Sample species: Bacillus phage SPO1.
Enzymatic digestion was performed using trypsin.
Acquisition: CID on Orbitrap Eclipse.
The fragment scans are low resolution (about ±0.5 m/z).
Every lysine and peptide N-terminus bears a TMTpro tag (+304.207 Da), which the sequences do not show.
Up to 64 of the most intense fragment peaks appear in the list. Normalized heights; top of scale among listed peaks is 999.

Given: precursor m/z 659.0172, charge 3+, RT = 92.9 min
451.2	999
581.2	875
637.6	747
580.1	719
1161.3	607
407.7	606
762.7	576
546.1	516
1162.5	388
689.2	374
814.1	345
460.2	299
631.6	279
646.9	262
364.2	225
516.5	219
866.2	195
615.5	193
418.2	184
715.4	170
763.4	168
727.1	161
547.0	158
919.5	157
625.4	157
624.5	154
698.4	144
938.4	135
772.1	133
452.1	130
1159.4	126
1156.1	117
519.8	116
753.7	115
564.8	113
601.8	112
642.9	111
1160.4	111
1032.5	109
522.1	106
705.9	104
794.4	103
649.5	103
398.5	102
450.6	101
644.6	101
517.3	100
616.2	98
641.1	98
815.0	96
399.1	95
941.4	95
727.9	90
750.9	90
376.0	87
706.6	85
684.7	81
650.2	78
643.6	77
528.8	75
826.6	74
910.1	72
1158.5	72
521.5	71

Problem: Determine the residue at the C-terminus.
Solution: That is lysine (K).

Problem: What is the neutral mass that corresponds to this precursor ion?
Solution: Subtract 1.00728 from the m/z and multiply the result by 3: 1974.030 Da.

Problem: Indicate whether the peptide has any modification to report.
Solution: Yes, it has oxidation on M5 and oxidation on M9.

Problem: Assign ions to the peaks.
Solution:
- y1, 451.2
- y2, 580.1
- y3, 727.1
- y3++, 364.2
- y4, 814.1
- y4++, 407.7
- y6++, 528.8
- y9++, 715.4
- b1, 418.2
- b2, 546.1
- b4, 772.1
- b5, 919.5
- b5++, 460.2
- b6, 1032.5
- b7, 1161.3
- b7++, 581.2
- b8++, 624.5
- b9++, 698.4
- b10++, 762.7
- b9-H2O++, 689.2
- y1 iso1, 452.1
- b2 iso1, 547.0
- y3 iso1, 727.9
- y4 iso1, 815.0
- b7 iso1, 1162.5

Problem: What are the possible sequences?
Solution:
- IQPEM[Oxidation]LESM[Oxidation]EK (99%)

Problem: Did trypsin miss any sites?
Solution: No, none.

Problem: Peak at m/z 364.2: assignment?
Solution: m/z 364.2: y3++, the last 3 residues (MEK), charge 2+.

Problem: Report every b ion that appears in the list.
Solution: b1, b2, b4, b5, b6, b7, b8, b9 and b10.